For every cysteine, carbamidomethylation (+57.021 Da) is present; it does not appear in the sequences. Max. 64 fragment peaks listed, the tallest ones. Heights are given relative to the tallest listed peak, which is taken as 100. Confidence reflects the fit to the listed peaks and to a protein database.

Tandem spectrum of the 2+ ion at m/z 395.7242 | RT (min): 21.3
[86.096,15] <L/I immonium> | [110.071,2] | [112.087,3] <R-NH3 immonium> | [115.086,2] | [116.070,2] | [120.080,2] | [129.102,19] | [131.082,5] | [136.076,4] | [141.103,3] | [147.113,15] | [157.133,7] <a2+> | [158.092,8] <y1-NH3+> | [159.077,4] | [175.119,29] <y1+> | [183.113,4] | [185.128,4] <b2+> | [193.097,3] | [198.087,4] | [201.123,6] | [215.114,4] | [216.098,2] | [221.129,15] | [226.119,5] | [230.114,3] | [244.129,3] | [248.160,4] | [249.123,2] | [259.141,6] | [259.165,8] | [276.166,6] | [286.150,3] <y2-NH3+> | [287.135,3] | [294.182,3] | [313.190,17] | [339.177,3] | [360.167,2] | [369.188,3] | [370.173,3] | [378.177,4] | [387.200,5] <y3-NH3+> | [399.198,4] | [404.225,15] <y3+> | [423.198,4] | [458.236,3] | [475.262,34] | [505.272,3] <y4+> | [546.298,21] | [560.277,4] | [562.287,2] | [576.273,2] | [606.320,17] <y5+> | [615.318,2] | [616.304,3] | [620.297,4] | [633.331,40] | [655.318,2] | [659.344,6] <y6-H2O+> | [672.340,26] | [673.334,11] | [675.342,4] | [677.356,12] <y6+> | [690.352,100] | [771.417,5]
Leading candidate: IATTTQR (very strong, 99%)
Calculated mass: 789.4345 Da | Mass error: -0.8 ppm | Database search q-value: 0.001 | Precursor neutral mass: 789.434 Da

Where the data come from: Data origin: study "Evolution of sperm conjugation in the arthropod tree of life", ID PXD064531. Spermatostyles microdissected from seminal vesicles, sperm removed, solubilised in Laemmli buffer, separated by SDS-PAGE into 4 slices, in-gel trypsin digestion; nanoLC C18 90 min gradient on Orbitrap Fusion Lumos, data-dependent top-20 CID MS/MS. Sample conditions: organism: Cuerna striata; material: spermatostyles (pooled from several males); extract: SDS-PAGE gel slice, in-gel tryptic digest; fraction: gel slice 2. The protein sample was treated with trypsin for digestion. Mass spectrometer: Orbitrap Fusion Lumos.